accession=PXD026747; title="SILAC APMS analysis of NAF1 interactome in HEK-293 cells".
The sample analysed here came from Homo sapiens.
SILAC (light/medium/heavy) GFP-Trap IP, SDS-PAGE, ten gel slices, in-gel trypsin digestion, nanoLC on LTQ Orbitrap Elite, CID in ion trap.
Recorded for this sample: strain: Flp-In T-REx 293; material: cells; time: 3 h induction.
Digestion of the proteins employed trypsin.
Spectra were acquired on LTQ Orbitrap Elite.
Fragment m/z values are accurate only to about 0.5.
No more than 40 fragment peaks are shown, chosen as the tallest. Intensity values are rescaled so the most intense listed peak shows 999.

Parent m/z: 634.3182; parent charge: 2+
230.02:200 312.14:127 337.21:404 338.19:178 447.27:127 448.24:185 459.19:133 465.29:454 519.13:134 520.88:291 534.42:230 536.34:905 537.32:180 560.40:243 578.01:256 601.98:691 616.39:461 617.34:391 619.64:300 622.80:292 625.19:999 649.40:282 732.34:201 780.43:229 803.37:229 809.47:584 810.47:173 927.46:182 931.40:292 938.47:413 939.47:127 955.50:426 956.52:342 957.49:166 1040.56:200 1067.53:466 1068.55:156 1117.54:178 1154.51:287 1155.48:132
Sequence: ISEEC[+57.0215]IAQWK[+4.0251], 0.99
Mods: carbamidomethylation on C5 and a SILAC label on K10; Error: +0.2 ppm; Backbone bonds with an ion: 9 of 9; Protein: Tyrosine--tRNA ligase, cytoplasmic (YARS1, P54577); Position in protein: 497-506; Stretches of unproven order: none
Annotation:
| m/z | ion |
|---|---|
| 625.19 | precursor-H2O++ |
| 536.34 | y4 |
| 809.47 | y6 |
| 1067.53 | y8 |
| 465.29 | y3 |
| 938.47 | y7 |
| 337.21 | y2 |
| 931.40 | b8 |
| 1154.51 | y9 |
| 649.40 | y5 |
| 578.01 | y9++ |
| 534.42 | y8++ |
| 803.37 | b7 |
| 732.34 | b6 |
| 448.24 | y3-NH3 |
| 537.32 | y4 iso1 |
| 1117.54 | b9 |
| 810.47 | y6 iso1 |
| 1068.55 | y8 iso1 |
| 459.19 | b4 |
| 1155.48 | y9 iso1 |
| 939.47 | y7 iso1 |
| 447.27 | y3-H2O |
| 312.14 | b3-H2O |